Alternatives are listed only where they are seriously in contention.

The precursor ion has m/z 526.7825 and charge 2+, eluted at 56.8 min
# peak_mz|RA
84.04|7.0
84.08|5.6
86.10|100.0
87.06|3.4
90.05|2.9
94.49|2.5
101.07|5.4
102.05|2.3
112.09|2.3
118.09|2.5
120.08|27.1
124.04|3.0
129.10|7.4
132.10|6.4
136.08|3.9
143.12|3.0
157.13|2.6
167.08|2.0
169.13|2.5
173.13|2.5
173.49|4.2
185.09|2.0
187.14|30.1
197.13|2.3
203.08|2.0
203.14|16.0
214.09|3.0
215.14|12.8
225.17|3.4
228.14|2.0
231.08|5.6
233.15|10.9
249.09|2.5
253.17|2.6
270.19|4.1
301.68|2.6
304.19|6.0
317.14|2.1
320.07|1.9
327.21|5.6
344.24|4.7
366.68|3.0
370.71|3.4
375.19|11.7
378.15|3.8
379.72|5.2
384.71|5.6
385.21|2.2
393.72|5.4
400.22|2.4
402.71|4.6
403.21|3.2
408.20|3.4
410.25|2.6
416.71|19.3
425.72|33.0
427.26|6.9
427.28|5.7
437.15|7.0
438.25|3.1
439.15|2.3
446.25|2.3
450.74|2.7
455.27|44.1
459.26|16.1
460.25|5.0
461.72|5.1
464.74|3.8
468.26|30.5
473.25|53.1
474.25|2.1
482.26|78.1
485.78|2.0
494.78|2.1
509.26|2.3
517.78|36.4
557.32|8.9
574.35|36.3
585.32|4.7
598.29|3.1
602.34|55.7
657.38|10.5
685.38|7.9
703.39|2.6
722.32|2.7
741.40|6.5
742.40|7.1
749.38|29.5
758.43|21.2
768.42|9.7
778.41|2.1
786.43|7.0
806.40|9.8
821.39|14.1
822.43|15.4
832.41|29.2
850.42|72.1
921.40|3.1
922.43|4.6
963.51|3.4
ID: RLGQFM(+15.99)TLA - secure
Elemental formula: C46H77N13O13S; Error: +1.9 ppm; Explained intensity: 71%; Backbone bonds with an ion: 7 of 8; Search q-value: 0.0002; Observed mass: 1051.550 Da; Residues the ladder does not order: R1-L2
Explained peaks:
84.04	imm Q-NH3
86.10	imm L/I
90.05	y1
101.07	imm Q
112.09	imm R-NH3
120.08	imm F
187.14	internal TL-CO
197.13	internal TL-H2O
203.14	y2
215.14	internal TL
231.08	internal M(+15.99)T-H2O
249.09	internal M(+15.99)T
253.17	b2-NH3
270.19	b2
301.68	b5^2
304.19	y3
327.21	b3
366.68	b6-NH3^2
375.19	b6^2
416.71	b7-H2O^2
425.72	b7^2
427.28	a4
438.25	b4-NH3
455.27	b4
473.25	b8-H2O^2
482.26	b8^2
494.78	prec-CH4SO^2
517.78	prec-H2O^2
574.35	a5
585.32	b5-NH3
598.29	y5
602.34	b5
685.38	b6-CH4SO
749.38	b6
786.43	b7-CH4SO
822.43	a7
832.41	b7-H2O
850.42	b7
963.51	b8

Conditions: The sample was obtained from Homo sapiens. Sample conditions: run type: fraction series; strain: SK-N-MC expressing HLA-A*02:01; material: cells; health: Ewing sarcoma; treatment: interferon gamma; dose: 100 IU/mL; time: 24 h; extract: HLA class I peptides (bb7.2 immunoprecipitation); fraction: 5. The analysis was done without digesting the sample with a protease. Fragmentation by HCD; spectra measured on Orbitrap Fusion.